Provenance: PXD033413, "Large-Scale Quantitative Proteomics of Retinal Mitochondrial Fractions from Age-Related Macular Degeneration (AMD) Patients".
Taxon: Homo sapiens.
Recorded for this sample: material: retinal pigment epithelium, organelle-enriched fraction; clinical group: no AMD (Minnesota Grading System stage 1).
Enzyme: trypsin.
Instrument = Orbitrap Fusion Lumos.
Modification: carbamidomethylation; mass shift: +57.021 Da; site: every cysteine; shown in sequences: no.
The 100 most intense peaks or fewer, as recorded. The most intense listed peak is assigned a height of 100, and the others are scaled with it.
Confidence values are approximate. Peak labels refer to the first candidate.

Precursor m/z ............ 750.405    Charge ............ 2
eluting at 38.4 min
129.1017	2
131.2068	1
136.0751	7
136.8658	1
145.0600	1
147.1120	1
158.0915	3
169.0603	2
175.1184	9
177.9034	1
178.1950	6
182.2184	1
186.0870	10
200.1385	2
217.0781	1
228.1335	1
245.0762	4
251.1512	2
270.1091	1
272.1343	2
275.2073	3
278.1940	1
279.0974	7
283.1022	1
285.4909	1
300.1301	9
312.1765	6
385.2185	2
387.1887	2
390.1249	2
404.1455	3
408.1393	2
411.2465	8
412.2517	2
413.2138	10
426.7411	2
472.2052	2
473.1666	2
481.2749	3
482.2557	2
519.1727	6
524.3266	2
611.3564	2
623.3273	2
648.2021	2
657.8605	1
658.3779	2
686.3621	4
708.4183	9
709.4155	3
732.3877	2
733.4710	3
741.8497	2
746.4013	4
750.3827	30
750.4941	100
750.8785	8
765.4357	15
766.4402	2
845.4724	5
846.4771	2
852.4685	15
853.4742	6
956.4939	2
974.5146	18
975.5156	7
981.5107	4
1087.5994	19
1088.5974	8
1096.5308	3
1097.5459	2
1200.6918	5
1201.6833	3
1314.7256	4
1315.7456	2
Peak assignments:
147.1120  y1 +K
275.2073  y2 +K
746.4013  y6
845.4724  y7 +V
974.5146  y8 +E
1087.5994  y9 +I
1200.6918  y10 +L
1314.7256  y11 +N
657.8605  y11(2+)
186.0870  b2 +NA
300.1301  b3 +N
413.2138  b4 +L
129.1017  y1-H2O
169.0603  b2-NH3
283.1022  b3-NH3
158.0915  a2
272.1343  a3
385.2185  a4
412.2517  int. ANLI
472.2052  int. EVNE
846.4771  y7+i
975.5156  y8+i
1088.5974  y9+i
Sequence: NANLIEVNEEVKK
Conf.: almost certain
Other possibilities: none
Share of listed intensity explained: 28%
Organism: Homo sapiens
Residues whose order the peaks leave open: N1-A2, N8-V11